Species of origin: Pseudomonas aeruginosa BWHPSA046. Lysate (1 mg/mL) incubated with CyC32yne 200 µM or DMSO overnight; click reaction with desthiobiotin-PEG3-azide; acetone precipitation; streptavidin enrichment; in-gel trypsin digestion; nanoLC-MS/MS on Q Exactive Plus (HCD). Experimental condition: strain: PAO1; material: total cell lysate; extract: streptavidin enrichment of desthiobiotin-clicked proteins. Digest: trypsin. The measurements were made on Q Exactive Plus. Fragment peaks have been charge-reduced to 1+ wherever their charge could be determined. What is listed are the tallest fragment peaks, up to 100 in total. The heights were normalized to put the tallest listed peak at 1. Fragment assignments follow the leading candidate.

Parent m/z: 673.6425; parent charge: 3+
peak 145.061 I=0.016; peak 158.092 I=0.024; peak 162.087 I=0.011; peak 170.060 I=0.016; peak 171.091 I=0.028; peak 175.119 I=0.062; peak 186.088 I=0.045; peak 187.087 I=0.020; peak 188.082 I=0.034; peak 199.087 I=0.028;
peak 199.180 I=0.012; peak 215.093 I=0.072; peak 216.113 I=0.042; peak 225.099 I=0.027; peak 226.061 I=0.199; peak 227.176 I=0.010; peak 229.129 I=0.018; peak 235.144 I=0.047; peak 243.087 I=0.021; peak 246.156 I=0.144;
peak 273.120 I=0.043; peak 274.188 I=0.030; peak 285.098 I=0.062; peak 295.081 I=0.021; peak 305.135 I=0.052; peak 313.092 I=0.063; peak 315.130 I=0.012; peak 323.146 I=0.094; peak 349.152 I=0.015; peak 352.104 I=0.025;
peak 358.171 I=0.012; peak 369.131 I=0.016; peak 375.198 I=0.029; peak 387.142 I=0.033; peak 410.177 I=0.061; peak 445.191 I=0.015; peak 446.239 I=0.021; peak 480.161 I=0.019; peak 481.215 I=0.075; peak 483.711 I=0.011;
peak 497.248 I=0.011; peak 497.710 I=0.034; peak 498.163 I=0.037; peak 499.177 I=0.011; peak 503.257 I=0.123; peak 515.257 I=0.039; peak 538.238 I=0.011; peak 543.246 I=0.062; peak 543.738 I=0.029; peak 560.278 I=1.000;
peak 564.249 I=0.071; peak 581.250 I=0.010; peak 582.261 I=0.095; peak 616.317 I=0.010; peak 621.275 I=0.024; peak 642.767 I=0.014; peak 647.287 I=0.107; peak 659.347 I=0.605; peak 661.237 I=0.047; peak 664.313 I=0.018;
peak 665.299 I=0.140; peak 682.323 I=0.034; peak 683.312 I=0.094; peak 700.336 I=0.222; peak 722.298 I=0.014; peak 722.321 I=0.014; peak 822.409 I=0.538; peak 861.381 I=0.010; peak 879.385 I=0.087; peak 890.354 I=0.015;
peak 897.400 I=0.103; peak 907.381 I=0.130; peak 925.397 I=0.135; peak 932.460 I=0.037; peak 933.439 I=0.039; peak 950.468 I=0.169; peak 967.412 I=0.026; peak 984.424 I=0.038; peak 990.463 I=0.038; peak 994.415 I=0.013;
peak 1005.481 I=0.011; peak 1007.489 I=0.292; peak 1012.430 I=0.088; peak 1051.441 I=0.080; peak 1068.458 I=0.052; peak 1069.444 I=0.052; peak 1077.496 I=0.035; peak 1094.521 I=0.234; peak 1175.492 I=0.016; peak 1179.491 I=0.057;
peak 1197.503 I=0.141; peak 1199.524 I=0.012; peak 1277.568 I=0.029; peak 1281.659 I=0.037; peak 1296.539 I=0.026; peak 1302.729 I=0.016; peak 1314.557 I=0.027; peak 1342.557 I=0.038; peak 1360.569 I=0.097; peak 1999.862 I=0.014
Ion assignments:
y1 +R	175.119
y5	659.347
y6 +Y	822.409
y7 +Q	950.468
b3 +[+27.9949]-ASQ	315.130
b10	1069.444
b11 +Q	1197.503
b12 +Y	1360.569
y1-NH3	158.092
y7-H2O	932.460
y7-NH3	933.439
b10-H2O	1051.441
b11-H2O	1179.491
b12-H2O	1342.557
SQG internal	273.120
Possible identities:
1) [+27.9949]-ASQGWGM[+15.9949]GIHQYQLNER [speculative]
2) AS[+27.9949]QGWGM[+15.9949]GIHQYQLNER [speculative]
The peaks do not settle the modification site.
Observed mass: 2017.906 Da